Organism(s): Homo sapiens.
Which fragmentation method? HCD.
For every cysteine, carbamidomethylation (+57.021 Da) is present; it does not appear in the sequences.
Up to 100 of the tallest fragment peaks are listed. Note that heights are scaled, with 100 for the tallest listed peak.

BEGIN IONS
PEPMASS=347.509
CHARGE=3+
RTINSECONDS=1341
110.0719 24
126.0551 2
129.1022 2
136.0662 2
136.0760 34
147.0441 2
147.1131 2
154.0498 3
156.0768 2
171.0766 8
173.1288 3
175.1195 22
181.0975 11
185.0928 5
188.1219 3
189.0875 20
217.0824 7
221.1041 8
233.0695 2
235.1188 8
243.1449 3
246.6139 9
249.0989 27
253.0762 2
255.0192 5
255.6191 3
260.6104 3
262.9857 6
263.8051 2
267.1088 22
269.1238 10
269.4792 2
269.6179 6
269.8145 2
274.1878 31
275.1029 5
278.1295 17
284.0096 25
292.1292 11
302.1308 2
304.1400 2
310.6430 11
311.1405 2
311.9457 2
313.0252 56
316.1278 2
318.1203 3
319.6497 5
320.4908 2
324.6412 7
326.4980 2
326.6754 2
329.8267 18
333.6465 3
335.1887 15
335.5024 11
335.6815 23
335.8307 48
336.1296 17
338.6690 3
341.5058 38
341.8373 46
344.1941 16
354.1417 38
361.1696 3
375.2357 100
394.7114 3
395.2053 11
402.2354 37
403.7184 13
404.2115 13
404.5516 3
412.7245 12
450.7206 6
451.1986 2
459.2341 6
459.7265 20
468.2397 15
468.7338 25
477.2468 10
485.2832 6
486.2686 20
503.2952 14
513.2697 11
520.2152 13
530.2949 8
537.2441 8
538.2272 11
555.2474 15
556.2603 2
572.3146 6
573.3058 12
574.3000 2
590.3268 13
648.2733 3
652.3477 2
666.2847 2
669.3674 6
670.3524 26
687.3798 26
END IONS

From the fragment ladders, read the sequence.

Precursor: m/z 347.509; charge: 3+; neutral mass: 1039.505 Da.

y series, reading in from the C-terminus, initial value water plus a proton (19.018):
y1 175.1195: +156.1017 = R
y2 274.1878: +99.0683 = V
y3 375.2357: +101.0479 = T
y4 503.2952: +128.0595 = Q
y5 590.3268: +87.0316 = S
y6 687.3798: +97.0530 = P
Subtracting the last y ion from MH+: 353.13 = a stretch that the mass alone does not identify

From the N-terminus, the b series, with one proton (1.007) as its origin:
b2 217.0824: +216.0751 = a gap that could be D + T, or E + S
b3 354.1417: +137.0593 = H
b4 451.1986: +97.0569 = P
b5 538.2272: +87.0286 = S
b6 666.2847: +128.0575 = Q
The last b ion falls 356.22 short of MH+ minus water, which corresponds to a stretch that the mass alone does not identify

Partial sequence: <gap 216.0751>HPSQTVR.

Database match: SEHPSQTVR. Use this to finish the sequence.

- SE: calculated 216.075, observed 216.0751
Total: 1039.505 Da calculated, 1039.505 Da from the precursor.

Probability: 99%
Labelled peaks: imm. H (110.0719) | y1+ (175.1195) | int. PS (185.0928) | y3++ (188.1219) | a2+ (189.0875) | b2+ (217.0824) | int. HP (235.1188) | y4-H2O++ (243.1449) | int. EH-H2O (249.0989) | b5-H2O++ (260.6104) | int. EH (267.1088) | b5++ (269.6179) | y2+ (274.1878) | b6-H2O++ (324.6412) | b6++ (333.6465) | y6-H2O++ (335.1887) | y6-NH3++ (335.6815) | b3-H2O+ (336.1296) | prec-H2O+++ (341.5058) | prec-NH3+++ (341.8373) | y6++ (344.1941) | b3+ (354.1417) | y3+ (375.2357) | y7-H2O++ (403.7184) | y7-NH3++ (404.2115) | y7++ (412.7245) | b4+ (451.1986) | y8-H2O++ (468.2397) | y8-NH3++ (468.7338) | y8++ (477.2468) | y4-H2O+ (485.2832) | y4-NH3+ (486.2686) | y4+ (503.2952) | int. PSQTV (513.2697) | b5-H2O+ (520.2152) | b5+ (538.2272) | y5-H2O+ (572.3146) | y5-NH3+ (573.3058) | y5+ (590.3268) | b6-H2O+ (648.2733) | b6+ (666.2847) | y6-H2O+ (669.3674) | y6-NH3+ (670.3524) | y6+ (687.3798)